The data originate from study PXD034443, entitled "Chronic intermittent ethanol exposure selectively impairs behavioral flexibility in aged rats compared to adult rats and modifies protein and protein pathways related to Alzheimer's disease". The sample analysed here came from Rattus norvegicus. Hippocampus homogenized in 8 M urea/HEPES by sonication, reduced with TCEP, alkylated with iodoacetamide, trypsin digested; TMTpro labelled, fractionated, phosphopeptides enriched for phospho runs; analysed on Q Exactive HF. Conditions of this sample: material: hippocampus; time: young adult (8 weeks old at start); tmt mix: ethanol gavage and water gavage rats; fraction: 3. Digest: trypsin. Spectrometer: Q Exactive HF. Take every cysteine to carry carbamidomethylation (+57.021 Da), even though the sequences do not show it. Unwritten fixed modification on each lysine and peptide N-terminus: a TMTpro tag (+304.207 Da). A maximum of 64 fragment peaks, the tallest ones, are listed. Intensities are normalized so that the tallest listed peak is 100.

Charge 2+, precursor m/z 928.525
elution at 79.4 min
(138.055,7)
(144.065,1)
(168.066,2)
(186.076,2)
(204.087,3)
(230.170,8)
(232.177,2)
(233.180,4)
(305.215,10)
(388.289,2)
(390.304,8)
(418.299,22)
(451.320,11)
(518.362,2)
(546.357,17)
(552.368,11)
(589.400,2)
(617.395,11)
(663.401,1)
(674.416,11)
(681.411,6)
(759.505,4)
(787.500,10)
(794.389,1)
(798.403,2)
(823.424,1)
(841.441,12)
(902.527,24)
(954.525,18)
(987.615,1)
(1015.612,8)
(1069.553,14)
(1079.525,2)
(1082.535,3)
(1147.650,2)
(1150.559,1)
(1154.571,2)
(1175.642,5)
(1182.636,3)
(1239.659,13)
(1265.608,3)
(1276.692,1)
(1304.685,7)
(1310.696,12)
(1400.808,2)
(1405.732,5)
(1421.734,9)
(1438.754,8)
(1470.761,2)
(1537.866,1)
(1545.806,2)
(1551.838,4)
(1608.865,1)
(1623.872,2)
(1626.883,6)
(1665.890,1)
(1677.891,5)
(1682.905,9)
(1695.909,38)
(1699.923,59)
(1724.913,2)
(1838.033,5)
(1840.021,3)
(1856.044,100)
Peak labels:
1856.044,p+
902.527,b6+
418.299,b1+
954.525,y5+
546.357,b2+
1069.553,y6+
1239.659,y8+
841.441,y4+
1310.696,y9+
617.395,b3+
674.416,b4+
451.320,y1+
552.368,y2+
787.500,b5+
305.215,tag ion
1421.734,y10-NH3+
1015.612,b7+
1438.754,y10+
390.304,a1+
1304.685,b9+
681.411,y3+
1175.642,b8+
1405.732,b10+
759.505,a5+
1182.636,y7+
589.400,a3+
518.362,a2+
1147.650,a8+
1276.692,a9+
663.401,y3-H2O+
823.424,y4-H2O+
987.615,a7+
Proposed sequence: LQAGIDLCETK
Estimated confidence: 99%
Theoretical neutral mass: 1855.0370 Da
Matched intensity: 66%
Bonds covered: 10 of 10